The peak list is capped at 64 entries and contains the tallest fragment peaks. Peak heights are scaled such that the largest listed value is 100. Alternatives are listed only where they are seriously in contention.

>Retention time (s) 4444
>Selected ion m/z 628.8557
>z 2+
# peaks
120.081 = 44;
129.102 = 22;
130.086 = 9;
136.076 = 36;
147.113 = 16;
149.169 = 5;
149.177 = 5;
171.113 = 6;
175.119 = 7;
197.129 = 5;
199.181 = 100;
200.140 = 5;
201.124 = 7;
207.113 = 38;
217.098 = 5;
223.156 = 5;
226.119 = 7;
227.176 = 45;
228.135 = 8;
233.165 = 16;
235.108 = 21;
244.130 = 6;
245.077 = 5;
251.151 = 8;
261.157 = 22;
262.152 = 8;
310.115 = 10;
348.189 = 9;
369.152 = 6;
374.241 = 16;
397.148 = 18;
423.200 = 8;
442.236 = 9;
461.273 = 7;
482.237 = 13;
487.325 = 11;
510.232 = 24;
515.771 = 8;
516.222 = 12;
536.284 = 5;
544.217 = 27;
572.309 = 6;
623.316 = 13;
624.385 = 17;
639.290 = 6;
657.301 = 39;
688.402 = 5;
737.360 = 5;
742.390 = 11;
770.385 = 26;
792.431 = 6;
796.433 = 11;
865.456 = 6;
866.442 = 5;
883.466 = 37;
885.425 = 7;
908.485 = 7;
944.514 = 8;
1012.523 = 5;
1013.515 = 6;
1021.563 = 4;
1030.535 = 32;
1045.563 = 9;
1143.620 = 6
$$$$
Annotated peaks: y1 = 147.113, y2 = 261.157, y4 = 487.325, y5 = 624.385, y7 = 796.433, y9 = 1030.535, y9^2+ = 515.771, y10 = 1143.620, y10^2+ = 572.309, b2 = 227.176, b3 = 374.241, b4 = 461.273, b7 = 770.385, b8 = 883.466, b8^2+ = 442.236, y1-H2O = 129.102, y1-NH3 = 130.086, y2-NH3 = 244.130, y8-NH3 = 866.442, y9-H2O = 1012.523, y9-NH3 = 1013.515, b8-H2O = 865.456, a2 = 199.181, a7 = 742.390, internal LN-CO = 200.140, internal FS-CO = 207.113, internal FS-H2O = 217.098, internal HI-CO = 223.156, internal LN = 228.135, internal FS = 235.108, internal HI = 251.151, internal GDH = 310.115, internal SGDH = 397.148, internal GDHI = 423.200, F immonium = 120.081
Best match: ILFSGDHILNK
Conf.: high, 99%
PTMs: none; Formula: C58H93N15O16; Calculated mass: 1255.6925 Da; Mass error: +3.5 ppm; Species: Fusobacterium nucleatum; Precursor neutral mass: 1255.697 Da

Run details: The sample under study is from Fusobacterium nucleatum subsp. nucleatum ATCC 23726. Experimental condition: strain: ATCC 23726; material: cells; genome: NZ_CP028109.1. Peptides were produced with trypsin as the protease. The mass spectrometer used was Orbitrap Fusion, with HCD as the fragmentation method.